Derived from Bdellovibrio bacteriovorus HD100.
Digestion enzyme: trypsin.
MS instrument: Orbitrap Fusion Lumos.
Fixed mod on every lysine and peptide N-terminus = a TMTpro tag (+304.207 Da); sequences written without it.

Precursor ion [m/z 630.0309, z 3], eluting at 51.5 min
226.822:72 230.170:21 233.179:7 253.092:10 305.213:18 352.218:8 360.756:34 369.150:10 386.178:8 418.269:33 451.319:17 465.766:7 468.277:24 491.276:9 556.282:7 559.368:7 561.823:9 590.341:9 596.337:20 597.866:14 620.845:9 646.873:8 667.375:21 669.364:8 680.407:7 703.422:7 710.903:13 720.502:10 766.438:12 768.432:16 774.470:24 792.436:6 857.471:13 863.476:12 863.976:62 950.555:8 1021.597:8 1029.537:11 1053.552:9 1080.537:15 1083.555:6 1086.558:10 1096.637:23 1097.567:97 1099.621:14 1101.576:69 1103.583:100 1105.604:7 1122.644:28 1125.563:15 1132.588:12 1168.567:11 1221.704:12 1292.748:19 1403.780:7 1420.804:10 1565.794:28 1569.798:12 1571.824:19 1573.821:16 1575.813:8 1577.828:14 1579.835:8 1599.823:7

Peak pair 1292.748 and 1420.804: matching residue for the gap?
The gap comes to 128.056. The residue that fits is glutamine (Q), residue mass 128.059.

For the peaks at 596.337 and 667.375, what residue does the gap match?
Gap: 71.038 | Match: alanine (A) | Residue mass: 71.037

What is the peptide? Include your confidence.
YQAVTADDIKR (firm, 99%)

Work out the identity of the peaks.
720.502 (y3 +IKR), 360.756 (y3++), 418.269 (y4++ +D), 950.555 (y5 +D), 1021.597 (y6 +A), 1122.644 (y7 +T), 561.823 (y7++), 1221.704 (y8 +V), 1292.748 (y9 +A), 646.873 (y9++), 1420.804 (y10 +Q), 710.903 (y10++), 468.277 (b1 +Y), 596.337 (b2 +Q), 667.375 (b3 +A), 766.438 (b4 +V), 1053.552 (b7 +TAD), 1168.567 (b8 +D), 857.471 (b10++ +IK), 1105.604 (y7-NH3), 1403.780 (y10-NH3), 305.213 (whole tag)